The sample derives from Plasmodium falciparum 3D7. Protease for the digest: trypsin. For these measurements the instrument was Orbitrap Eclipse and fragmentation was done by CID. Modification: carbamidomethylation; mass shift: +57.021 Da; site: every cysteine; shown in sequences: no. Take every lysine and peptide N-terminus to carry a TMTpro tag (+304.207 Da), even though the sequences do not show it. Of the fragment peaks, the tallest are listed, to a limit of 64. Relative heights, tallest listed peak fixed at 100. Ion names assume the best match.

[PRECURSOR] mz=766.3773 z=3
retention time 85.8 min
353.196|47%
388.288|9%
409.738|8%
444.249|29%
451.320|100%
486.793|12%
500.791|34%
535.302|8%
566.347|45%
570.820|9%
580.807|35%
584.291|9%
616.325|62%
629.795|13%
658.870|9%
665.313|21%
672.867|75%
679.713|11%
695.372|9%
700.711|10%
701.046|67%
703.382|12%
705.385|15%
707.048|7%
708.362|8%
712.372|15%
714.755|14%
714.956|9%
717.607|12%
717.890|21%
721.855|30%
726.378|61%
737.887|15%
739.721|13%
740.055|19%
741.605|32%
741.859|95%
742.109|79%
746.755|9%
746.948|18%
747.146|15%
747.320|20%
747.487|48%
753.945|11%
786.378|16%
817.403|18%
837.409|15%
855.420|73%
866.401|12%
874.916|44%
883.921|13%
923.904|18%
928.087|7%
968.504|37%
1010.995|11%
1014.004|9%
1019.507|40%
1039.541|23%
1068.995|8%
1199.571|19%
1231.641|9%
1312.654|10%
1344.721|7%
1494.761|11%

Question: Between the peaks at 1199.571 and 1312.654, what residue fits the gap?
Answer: Here the gap is 113.083, a match for leucine or isoleucine (L/I) with its residue mass of 113.084.

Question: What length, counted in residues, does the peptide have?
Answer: 13 amino acid residues.

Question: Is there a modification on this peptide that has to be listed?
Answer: Yes: phosphorylation on S5.

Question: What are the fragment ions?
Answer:
353.196: b(3)++
409.738: b(4)++
444.249: b(5)-H3PO4++
451.320: y(1)
500.791: b(6)-H3PO4++
566.347: y(2)
580.807: b(7)-H3PO4++
616.325: b(8)-H3PO4++
629.795: b(7)++
665.313: b(8)++
672.867: b(9)-H3PO4++
705.385: b(3)
708.362: y(3)-H2O
721.855: b(9)++
726.378: y(3)
786.378: b(10)++
817.403: b(11)-H3PO4++
837.409: y(4)-H2O
855.420: y(4)
874.916: b(12)-H3PO4++
923.904: b(12)++
968.504: y(5)
1039.541: y(6)
1199.571: y(7)
1231.641: b(8)-H3PO4
1312.654: y(8)
1344.721: b(9)-H3PO4
1494.761: y(10)-H3PO4

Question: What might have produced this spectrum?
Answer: REDIS(ph)LCALECDK
Chance of being right: 99%

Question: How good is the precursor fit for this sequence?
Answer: The computed m/z is 766.3769; the error is therefore +0.5 ppm.

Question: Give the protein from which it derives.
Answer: Acyl-CoA synthetase (PF3D7_1200700, Q8I638), residues 243 to 255.

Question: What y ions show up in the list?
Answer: y1, y2, y3, y4, y5, y6, y7 and y8.